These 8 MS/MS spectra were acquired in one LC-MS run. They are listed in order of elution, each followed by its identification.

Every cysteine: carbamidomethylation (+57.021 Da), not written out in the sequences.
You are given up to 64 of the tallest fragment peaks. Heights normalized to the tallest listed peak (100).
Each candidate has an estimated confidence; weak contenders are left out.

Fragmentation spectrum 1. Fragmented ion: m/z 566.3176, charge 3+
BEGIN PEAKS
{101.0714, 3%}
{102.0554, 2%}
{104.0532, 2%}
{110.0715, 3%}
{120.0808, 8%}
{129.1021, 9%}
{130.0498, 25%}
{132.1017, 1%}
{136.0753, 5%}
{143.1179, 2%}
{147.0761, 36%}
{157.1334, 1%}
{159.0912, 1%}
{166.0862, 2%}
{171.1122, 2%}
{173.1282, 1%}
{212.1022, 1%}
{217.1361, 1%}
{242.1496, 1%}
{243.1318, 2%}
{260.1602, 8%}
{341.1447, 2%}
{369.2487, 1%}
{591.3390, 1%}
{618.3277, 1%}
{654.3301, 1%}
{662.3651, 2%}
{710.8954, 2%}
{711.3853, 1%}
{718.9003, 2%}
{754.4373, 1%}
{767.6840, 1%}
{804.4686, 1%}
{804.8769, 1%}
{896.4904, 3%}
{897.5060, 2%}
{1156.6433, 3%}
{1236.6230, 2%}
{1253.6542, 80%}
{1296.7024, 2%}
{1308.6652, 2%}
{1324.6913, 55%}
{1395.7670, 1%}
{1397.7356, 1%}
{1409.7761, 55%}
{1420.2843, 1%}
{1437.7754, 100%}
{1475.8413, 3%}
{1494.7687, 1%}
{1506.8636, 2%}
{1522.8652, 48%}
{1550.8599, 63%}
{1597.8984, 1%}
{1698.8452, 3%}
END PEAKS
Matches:
1. AVMRRWLPAGDALLQ [99%]
Share of listed intensity explained: 88% | Protein's organism: Mus musculus | Precursor neutral mass: 1695.931 Da
Labelled peaks: 147.0761 = y1, 260.1602 = y2, 897.5060 = y9, 171.1122 = b2, 1253.6542 = b11, 1324.6913 = b12, 1437.7754 = b13, 1550.8599 = b14, 130.0498 = y1-17, 242.1496 = y2-18, 243.1318 = y2-17, 896.4904 = b7-17, 1236.6230 = b11-17, 618.3277 = b11-18^2, 654.3301 = b12-17^2, 143.1179 = a2, 1296.7024 = a12, 1409.7761 = a13, 1522.8652 = a14, 341.1447 = int PAGD, 101.0714 = immonium Q, 104.0532 = immonium M, 159.0912 = immonium W

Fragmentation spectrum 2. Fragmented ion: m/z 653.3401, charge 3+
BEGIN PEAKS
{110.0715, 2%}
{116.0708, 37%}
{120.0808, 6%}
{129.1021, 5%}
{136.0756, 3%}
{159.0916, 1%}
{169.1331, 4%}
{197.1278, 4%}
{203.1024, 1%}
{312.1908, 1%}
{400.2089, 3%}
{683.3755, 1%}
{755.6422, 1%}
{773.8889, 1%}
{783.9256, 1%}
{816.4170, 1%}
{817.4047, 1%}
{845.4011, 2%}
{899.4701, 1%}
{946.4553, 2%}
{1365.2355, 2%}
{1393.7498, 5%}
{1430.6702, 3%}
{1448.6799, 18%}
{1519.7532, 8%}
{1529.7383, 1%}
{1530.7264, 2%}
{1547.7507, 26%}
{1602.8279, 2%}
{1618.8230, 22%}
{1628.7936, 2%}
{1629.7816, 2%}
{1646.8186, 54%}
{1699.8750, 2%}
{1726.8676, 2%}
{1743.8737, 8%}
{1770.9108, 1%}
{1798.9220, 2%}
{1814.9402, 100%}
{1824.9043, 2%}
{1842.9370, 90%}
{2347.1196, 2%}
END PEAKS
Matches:
1. GWRPGSGFTNTMRVVPVP [90%]
Share of listed intensity explained: 90% | Protein's organism: Mus musculus | Precursor neutral mass: 1956.998 Da
Labelled peaks: 116.0708 = y1, 312.1908 = y3, 400.2089 = b3, 845.4011 = b8, 946.4553 = b9, 1448.6799 = b13, 1547.7507 = b14, 1646.8186 = b15, 1743.8737 = b16, 1842.9370 = b17, 197.1278 = y2-18, 1430.6702 = b13-18, 1529.7383 = b14-18, 1530.7264 = b14-17, 1628.7936 = b15-18, 1629.7816 = b15-17, 817.4047 = a8, 1519.7532 = a14, 1618.8230 = a15, 1814.9402 = a17, 120.0808 = immonium F, 159.0916 = immonium W

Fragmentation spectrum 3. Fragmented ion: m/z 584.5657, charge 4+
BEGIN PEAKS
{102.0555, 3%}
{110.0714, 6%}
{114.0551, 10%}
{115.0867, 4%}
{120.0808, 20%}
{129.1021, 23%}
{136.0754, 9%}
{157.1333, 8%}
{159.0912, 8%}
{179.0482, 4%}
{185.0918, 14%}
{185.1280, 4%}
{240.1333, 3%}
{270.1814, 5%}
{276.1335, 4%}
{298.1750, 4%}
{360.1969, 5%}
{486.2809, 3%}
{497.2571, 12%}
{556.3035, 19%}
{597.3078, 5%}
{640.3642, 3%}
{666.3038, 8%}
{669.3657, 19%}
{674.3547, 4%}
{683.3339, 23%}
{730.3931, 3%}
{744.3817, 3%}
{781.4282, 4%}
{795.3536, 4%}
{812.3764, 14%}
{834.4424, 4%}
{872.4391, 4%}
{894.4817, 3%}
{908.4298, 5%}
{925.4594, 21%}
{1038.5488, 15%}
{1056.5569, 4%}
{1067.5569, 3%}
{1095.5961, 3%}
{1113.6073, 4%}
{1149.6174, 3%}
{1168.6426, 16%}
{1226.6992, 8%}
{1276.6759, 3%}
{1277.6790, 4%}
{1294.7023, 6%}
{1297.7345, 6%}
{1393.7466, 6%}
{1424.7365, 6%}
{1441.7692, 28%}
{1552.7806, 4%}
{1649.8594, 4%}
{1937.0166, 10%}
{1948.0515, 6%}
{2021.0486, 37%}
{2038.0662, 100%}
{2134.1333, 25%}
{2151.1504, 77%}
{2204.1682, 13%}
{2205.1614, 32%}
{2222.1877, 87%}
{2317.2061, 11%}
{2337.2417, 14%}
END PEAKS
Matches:
1. [Acetyl]-AALTRNPQFQKLLEWHRAN [99%]
Share of listed intensity explained: 82% | Precursor neutral mass: 2334.234 Da
Labelled peaks: 360.1969 = y3, 497.2571 = y4, 683.3339 = y5, 812.3764 = y6, 925.4594 = y7, 1038.5488 = y8, 1294.7023 = y10, 1441.7692 = y11, 556.3035 = y13^3, 1937.0166 = y15, 2038.0662 = y16, 2151.1504 = y17, 2222.1877 = y18, 114.0551 = b1, 185.0918 = b2, 298.1750 = b3, 669.3657 = b6, 894.4817 = b8, 666.3038 = y5-17, 795.3536 = y6-17, 908.4298 = y7-17, 1149.6174 = y9-17, 1276.6759 = y10-18, 1277.6790 = y10-17, 1424.7365 = y11-17, 1552.7806 = y12-17, 1649.8594 = y13-17, 2021.0486 = y16-17, 2134.1333 = y17-17, 1067.5569 = y17-17^2, 2204.1682 = y18-18, 2205.1614 = y18-17, 1393.7466 = b12-17, 270.1814 = a3, 157.1333 = int AL-28, 185.1280 = int AL, 276.1335 = int QF, 102.0555 = immonium E, 110.0714 = immonium H, 120.0808 = immonium F, 159.0912 = immonium W

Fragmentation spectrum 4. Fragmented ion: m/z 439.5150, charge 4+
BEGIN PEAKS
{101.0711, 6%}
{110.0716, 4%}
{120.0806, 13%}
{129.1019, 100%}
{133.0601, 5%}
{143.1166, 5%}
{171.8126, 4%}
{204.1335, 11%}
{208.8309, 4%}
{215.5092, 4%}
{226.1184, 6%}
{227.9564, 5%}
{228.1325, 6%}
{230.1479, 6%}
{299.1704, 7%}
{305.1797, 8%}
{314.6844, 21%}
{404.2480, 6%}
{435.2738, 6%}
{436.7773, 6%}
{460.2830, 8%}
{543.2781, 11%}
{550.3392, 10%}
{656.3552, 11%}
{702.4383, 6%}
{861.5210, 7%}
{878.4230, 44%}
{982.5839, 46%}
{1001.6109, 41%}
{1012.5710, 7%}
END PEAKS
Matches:
1. IDKDAIVQAVKGLVTKG [90%]
Share of listed intensity explained: 29% | Protein's organism: Mus musculus | Precursor neutral mass: 1754.031 Da
Labelled peaks: 204.1335 = y2, 305.1797 = y3, 404.2480 = y4, 702.4383 = y7, 436.7773 = y9^2, 550.3392 = y11^2, 543.2781 = b5, 656.3552 = b6, 982.5839 = y10-18, 101.0711 = immonium Q

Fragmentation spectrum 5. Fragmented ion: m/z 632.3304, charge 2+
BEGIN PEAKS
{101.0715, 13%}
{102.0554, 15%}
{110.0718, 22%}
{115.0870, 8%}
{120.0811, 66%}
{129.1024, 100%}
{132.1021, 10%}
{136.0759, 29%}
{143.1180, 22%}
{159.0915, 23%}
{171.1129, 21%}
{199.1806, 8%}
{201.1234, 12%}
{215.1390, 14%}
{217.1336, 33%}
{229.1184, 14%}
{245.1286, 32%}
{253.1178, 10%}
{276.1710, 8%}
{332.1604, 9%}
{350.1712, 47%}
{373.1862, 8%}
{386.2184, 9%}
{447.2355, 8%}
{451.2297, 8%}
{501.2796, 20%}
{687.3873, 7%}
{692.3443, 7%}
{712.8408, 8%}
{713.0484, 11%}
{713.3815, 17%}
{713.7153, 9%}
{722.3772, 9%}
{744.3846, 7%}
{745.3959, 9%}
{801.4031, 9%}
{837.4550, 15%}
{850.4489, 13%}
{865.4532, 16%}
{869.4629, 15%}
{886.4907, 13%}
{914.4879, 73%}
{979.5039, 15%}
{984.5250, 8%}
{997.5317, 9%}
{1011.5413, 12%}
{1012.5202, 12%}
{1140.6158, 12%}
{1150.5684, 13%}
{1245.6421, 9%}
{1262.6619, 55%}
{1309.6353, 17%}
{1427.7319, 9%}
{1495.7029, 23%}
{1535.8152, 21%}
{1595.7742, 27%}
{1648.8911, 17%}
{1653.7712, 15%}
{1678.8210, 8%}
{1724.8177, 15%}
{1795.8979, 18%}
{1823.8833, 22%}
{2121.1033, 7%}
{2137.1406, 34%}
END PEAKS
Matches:
1. IGGWKFGPAPFS [90%]
Share of listed intensity explained: 28% | Precursor neutral mass: 1262.646 Da
Labelled peaks: 253.1178 = y2, 350.1712 = y3, 850.4489 = y8, 1150.5684 = y11, 171.1129 = b2, 914.4879 = b9, 1011.5413 = b10, 332.1604 = y3-18, 143.1180 = a2, 886.4907 = a9, 373.1862 = int FGPA, 120.0811 = immonium F, 159.0915 = immonium W

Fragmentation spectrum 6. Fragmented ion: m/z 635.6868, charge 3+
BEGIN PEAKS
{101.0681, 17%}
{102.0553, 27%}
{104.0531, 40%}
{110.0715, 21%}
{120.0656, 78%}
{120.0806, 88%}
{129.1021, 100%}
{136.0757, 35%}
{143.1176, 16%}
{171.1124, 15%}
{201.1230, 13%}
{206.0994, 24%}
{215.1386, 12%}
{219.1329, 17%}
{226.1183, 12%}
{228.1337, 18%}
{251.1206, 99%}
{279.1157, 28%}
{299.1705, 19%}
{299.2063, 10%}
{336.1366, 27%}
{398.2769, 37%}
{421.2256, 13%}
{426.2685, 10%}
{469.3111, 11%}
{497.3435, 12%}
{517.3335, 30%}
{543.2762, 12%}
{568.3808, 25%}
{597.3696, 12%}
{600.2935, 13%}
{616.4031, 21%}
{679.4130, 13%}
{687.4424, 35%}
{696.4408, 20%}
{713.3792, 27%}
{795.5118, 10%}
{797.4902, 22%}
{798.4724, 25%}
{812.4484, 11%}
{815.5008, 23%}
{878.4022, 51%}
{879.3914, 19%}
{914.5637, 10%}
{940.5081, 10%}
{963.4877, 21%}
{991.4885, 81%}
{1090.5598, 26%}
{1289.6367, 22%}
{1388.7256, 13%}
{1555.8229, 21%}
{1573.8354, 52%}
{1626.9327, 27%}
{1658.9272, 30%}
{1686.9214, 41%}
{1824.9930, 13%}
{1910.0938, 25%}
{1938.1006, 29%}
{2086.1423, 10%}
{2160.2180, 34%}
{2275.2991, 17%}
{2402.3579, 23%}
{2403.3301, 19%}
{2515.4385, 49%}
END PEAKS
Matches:
1. MFGIDKDAIVQAVKGLVT [99%]
Share of listed intensity explained: 61% | Protein's organism: Mus musculus | Precursor neutral mass: 1904.039 Da
Labelled peaks: 120.0656 = y1, 219.1329 = y2, 517.3335 = y5, 616.4031 = y6, 687.4424 = y7, 815.5008 = y8, 914.5637 = y9, 1626.9327 = y16, 279.1157 = b2, 336.1366 = b3, 878.4022 = b8, 991.4885 = b9, 1090.5598 = b10, 1289.6367 = b12, 1388.7256 = b13, 1573.8354 = b15, 1686.9214 = b16, 102.0553 = y1-18, 201.1230 = y2-18, 797.4902 = y8-18, 798.4724 = y8-17, 1555.8229 = b15-18, 251.1206 = a2, 1658.9272 = a16, 143.1176 = int GI-28, 171.1124 = int GI, 228.1337 = int VQ, 299.1705 = int VQA, 299.2063 = int AVK, 398.2769 = int VKGL, 104.0531 = immonium M, 120.0806 = immonium F

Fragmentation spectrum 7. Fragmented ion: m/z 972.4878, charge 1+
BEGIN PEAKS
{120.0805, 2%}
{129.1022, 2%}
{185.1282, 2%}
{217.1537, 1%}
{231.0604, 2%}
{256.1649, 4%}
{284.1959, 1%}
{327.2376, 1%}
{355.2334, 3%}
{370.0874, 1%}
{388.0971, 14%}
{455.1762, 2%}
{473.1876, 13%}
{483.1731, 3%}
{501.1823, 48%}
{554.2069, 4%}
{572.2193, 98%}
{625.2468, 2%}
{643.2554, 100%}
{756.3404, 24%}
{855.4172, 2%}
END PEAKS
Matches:
1. [Acetyl]-DDDIAALVV [99%]
Share of listed intensity explained: 98% | Protein's organism: Mus musculus | Precursor neutral mass: 971.481 Da
Labelled peaks: 217.1537 = y2, 388.0971 = b3, 501.1823 = b4, 572.2193 = b5, 643.2554 = b6, 756.3404 = b7, 855.4172 = b8, 483.1731 = b4-18, 554.2069 = b5-18, 625.2468 = b6-18, 473.1876 = a4, 185.1282 = int IA, 231.0604 = int DD, 256.1649 = int IAA, 284.1959 = int ALV, 355.2334 = int AALV

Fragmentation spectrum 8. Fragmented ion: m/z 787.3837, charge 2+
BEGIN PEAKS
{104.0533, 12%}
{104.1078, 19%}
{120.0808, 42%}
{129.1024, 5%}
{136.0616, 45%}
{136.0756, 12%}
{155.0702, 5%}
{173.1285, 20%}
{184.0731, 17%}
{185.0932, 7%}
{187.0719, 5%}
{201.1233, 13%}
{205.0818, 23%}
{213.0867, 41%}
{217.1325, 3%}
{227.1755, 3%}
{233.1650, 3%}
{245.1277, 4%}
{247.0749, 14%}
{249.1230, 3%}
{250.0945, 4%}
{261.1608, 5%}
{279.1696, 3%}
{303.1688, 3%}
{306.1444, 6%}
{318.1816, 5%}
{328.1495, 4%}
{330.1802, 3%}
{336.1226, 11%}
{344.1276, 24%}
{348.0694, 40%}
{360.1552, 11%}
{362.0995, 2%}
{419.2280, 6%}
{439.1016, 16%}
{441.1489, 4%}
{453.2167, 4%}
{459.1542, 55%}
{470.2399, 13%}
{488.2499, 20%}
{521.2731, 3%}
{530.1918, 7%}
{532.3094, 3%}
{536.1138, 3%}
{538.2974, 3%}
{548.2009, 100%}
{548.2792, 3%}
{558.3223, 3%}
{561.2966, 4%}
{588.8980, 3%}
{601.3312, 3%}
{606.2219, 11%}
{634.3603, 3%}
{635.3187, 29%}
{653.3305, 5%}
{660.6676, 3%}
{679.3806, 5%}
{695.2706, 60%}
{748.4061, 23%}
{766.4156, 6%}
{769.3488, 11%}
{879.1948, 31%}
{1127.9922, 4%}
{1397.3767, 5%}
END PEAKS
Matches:
1. SIFTGFLLFPDMDA [99%]
Share of listed intensity explained: 66% | Precursor neutral mass: 1572.753 Da
Labelled peaks: 205.0818 = y2, 336.1226 = y3, 548.2009 = y5, 695.2706 = y6, 201.1233 = b2, 653.3305 = b6, 766.4156 = b7, 187.0719 = y2-18, 530.1918 = y5-18, 330.1802 = b3-18, 488.2499 = b5-18, 635.3187 = b6-18, 748.4061 = b7-18, 173.1285 = a2, 185.0932 = int PD-28, 213.0867 = int PD, 217.1325 = int FP-28, 227.1755 = int LL, 233.1650 = int IF-28, 245.1277 = int FP, 247.0749 = int DM, 249.1230 = int FT, 261.1608 = int IF, 306.1444 = int FTG, 318.1816 = int GFL, 344.1276 = int PDM, 360.1552 = int FPD, 362.0995 = int DMD, 419.2280 = int IFTG, 453.2167 = int FTGF, 459.1542 = int PDMD, 104.0533 = immonium M, 120.0808 = immonium F

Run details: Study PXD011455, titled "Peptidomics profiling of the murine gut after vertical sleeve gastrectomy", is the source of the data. Sampled organism(s): Mus musculus. Sample conditions: extract: 80% acetonitrile supernatant, HLB solid phase extraction, reduced and alkylated peptides. Keep in mind that nobody digested this sample with a protease before measuring it. Mass spectrometer used: Q Exactive.